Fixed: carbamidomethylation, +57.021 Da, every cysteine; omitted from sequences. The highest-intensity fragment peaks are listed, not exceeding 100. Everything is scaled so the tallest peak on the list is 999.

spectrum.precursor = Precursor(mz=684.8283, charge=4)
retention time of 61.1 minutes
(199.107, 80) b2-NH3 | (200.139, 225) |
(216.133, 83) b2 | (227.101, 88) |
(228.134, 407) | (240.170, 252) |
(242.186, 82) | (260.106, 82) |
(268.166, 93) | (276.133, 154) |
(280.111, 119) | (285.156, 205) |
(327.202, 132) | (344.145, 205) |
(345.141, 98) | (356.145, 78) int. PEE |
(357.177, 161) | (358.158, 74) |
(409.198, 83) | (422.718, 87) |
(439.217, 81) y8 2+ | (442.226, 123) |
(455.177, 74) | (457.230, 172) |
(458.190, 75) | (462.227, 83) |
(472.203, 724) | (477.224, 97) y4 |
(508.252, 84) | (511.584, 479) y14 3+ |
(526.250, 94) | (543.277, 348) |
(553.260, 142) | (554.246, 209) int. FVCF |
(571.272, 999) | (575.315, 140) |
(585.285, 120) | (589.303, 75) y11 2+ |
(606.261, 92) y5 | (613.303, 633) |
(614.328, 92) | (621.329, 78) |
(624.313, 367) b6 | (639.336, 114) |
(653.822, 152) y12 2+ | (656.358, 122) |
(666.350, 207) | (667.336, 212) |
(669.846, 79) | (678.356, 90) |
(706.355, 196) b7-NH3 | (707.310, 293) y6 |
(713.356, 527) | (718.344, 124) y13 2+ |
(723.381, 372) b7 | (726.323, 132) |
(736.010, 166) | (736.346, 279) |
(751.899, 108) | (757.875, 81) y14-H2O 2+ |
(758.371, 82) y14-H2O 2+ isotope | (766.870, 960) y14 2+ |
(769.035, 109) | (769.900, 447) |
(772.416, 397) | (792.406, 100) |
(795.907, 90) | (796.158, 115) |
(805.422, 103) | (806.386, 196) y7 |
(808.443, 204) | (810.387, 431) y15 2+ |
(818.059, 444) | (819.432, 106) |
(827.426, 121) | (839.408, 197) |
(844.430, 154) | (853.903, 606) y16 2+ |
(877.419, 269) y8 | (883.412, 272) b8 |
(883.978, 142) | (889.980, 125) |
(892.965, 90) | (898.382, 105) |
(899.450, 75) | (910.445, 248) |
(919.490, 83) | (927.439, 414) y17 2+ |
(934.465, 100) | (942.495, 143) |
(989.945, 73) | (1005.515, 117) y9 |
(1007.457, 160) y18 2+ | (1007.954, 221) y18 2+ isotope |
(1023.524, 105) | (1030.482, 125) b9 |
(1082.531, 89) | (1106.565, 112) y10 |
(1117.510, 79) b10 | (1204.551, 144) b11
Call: SKGFGFVCFSSPEEATKAVTEMNGR
Confidence: probable, 90%
Lower-ranked matches: none close
Chemical formula: C118H182N32O39S2
Theoretical neutral mass: 2735.2683 Da
Intensity explained: 36%
Cleavages seen: 17 of 24
Precursor neutral mass: 2735.284 Da
Order not fixed by the main ion series: S1-K2, G3-F6, M22-R25

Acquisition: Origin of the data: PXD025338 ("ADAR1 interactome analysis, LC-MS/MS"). Derived from Homo sapiens. The study examines how the E3 ubiquitin ligase SMURF2 regulates the RNA editing enzyme ADAR1p110 and its protein-protein interactions. Tagged ADAR1p110 or MYC-tagged proteins were immunoprecipitated from transduced HEK-293T cells and the co-purified proteins were identified by LC-MS/MS. Recorded for this sample: strain: HEK-293T; material: cells. The proteins were cleaved with trypsin. The instrument in this experiment was Q Exactive; ions were fragmented by HCD.